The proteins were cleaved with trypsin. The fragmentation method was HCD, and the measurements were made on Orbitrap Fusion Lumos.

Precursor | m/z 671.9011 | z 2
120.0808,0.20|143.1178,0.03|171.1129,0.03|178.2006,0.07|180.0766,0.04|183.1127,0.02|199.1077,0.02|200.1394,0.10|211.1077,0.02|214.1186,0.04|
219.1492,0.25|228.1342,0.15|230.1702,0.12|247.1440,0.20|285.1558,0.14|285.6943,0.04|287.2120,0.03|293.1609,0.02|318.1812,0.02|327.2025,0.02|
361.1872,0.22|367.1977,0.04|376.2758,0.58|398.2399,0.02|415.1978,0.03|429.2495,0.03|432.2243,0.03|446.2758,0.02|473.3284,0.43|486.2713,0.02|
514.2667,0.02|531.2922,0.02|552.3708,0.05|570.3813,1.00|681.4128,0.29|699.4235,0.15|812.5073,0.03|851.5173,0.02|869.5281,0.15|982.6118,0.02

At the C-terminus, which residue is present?
Lysine (K)

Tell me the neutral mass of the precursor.
1341.788 Da, which is the difference m/z − 1.00728 multiplied by 2.

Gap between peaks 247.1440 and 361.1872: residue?
Between the peaks lies a gap of 114.0432, matching asparagine (N), for which the residue mass is 114.0429.

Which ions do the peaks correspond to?
120.0808 is Imm-F | 143.1178 is int LG-CO | 171.1129 is int LG | 200.1394 is int NL-CO | 214.1186 is int VN | 219.1492 is a(2) | 228.1342 is int NL | 230.1702 is tag ion | 247.1440 is b(2) | 285.1558 is int NLG | 327.2025 is int VNL | 361.1872 is b(3) | 376.2758 is y(1) | 398.2399 is y(5)-NH3 2+ | 473.3284 is y(2) | 514.2667 is b(5)-NH3 | 531.2922 is b(5) | 552.3708 is y(3)-H2O | 570.3813 is y(3) | 681.4128 is y(4)-H2O | 699.4235 is y(4) | 812.5073 is y(5) | 851.5173 is y(6)-H2O | 869.5281 is y(6) | 982.6118 is y(7)

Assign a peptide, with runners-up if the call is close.
FVNLGIEPPK[TMT6plex]
Estimated probability: 99%

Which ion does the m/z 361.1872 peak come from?
It is b(3) at m/z 361.1872: the first 3 residues (FVN), charge 1+.